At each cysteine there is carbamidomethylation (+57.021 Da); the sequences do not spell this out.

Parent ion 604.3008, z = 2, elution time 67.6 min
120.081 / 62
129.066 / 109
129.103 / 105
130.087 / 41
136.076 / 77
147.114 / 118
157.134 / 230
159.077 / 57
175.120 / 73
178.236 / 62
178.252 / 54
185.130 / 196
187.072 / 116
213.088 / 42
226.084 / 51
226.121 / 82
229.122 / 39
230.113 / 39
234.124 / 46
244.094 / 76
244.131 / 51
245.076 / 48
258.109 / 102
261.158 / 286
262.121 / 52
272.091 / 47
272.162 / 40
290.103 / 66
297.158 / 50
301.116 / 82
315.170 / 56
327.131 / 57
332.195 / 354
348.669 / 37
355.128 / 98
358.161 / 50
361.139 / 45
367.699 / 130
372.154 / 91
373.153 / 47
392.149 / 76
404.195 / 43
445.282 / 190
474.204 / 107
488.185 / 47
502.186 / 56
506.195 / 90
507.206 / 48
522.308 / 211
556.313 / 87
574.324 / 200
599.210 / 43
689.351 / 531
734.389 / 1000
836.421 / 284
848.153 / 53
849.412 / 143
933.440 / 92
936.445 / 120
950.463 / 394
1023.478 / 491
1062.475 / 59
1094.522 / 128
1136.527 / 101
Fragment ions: y(6) 734.389, y(9) 1023.478, a(2) 157.134, y(4) 522.308, b(2) 185.130, y(7) 849.412, y(6) 2+ 367.699, y(10) 1094.522, y(8) 936.445, immonium Y 136.076, y(1) 175.120, int ASSD 361.139, b(3) 272.162
Call: LASSDPDYAIR (99%)
PTMs: none
Chemical formula: C52H82N14O19
Precursor error: -0.8 ppm
Explained intensity: 36%
Backbone bonds with an ion: 7 of 10
Looks chimeric with: AGENFDEIANK, 2+, precursor 604.28. Ions: b(2) 129.066, y(1) 147.114, b(3) 258.109, y(2) 261.158, y(3) 332.195, b(4) 372.154, y(4) 445.282, y(5) 574.324, y(6) 689.351, y(7) 836.421, y(8) 950.463, y(10) 1136.527

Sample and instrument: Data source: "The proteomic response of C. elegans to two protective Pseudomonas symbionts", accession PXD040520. Organism: Caenorhabditis elegans. About 1,500 worms per replicate were lysed with SDS/guanidinium buffer, sonicated with glass beads, reduced, alkylated and digested by SP3. Label-free DDA HCD nanoLC-MS/MS used a 2 h gradient on a 50 cm C18 column with an Orbitrap Fusion Lumos. Sample details: material: whole body; genotype: wild type; treatment: Pseudomonas lurida MYb11; time: 12 h post L4 (young adult); medium: peptone-free medium plates. Proteins were digested with trypsin. Instrument used: Orbitrap Fusion Lumos. Fragmentation used: HCD.